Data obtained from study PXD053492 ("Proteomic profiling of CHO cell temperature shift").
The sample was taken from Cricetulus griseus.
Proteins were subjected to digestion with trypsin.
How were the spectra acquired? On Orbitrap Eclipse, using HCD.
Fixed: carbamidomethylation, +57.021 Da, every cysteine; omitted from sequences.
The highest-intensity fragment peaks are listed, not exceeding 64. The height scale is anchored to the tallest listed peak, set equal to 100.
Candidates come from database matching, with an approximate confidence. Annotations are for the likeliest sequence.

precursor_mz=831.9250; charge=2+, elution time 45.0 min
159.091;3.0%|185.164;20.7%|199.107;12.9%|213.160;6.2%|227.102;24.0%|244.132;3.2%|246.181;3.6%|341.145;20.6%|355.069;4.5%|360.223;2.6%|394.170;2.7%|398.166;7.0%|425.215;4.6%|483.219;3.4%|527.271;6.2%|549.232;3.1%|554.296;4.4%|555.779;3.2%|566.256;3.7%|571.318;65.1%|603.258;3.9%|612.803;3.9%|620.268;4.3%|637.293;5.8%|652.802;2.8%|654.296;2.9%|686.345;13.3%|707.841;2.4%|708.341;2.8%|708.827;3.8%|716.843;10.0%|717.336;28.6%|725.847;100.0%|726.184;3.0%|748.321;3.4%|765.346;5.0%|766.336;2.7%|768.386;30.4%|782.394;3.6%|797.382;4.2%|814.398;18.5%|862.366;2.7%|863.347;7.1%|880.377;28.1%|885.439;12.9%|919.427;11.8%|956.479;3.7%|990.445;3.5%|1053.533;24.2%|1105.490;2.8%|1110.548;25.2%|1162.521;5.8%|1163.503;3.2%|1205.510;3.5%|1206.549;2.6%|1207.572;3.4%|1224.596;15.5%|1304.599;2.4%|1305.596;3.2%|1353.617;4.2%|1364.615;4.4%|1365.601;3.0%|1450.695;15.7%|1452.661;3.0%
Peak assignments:
* 185.164 = a(2)
* 199.107 = int. PE-CO
* 213.160 = b(2)
* 227.102 = int. PE
* 246.181 = y(2)
* 341.145 = int. PEN
* 360.223 = y(3)
* 398.166 = int. PENG
* 425.215 = int. PNNV
* 483.219 = int. PAAQD
* 527.271 = y(10)^2+
* 554.296 = y(5)-NH3
* 555.779 = y(11)^2+
* 566.256 = int. PENGPA
* 571.318 = y(5)
* 612.803 = y(12)^2+
* 686.345 = y(6)
* 716.843 = y(14)-H2O^2+
* 717.336 = y(14)-NH3^2+
* 725.847 = y(14)^2+
* 782.394 = y(15)^2+
* 797.382 = y(7)-NH3
* 814.398 = y(7)
* 885.439 = y(8)
* 956.479 = y(9)
* 1053.533 = y(10)
* 1110.548 = y(11)
* 1207.572 = y(12)-NH3
* 1224.596 = y(12)
* 1450.695 = y(14)
Peptide: VIPENGPAAQDPNNVK (99%)
PTMs: none | Chemical formula: C71H115N21O25 | Cleavages seen: 12 of 15 | Observed mass: 1661.835 Da